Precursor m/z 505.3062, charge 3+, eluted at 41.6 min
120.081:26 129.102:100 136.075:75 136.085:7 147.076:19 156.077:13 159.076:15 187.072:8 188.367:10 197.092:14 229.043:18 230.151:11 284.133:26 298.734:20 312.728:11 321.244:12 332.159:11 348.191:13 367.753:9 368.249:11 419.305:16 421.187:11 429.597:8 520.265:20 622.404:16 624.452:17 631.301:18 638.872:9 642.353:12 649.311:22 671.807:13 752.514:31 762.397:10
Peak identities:
348.191: y(3)
520.265: y(5)
649.311: y(6)
762.397: y(7)
624.452: b(5)
312.728: b(5)++
752.514: b(6)
631.301: y(6)-H2O
367.753: b(6)-H2O++
368.249: b(6)-NH3++
Peptide call: KRLLLQLEATKNS - 0.90
Mods: none; Chemical formula: C66H120N20O20; Monoisotopic mass: 1512.8988 Da; Explained intensity: 25%; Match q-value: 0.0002; Measured neutral mass: 1512.897 Da

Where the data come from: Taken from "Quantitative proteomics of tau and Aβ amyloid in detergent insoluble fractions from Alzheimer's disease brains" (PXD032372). Taxon: Homo sapiens. The sample: material: frontal cortex; clinical group: Alzheimer's disease. Digestion was done with Lys-N. Which instrument and fragmentation? Orbitrap Eclipse and HCD.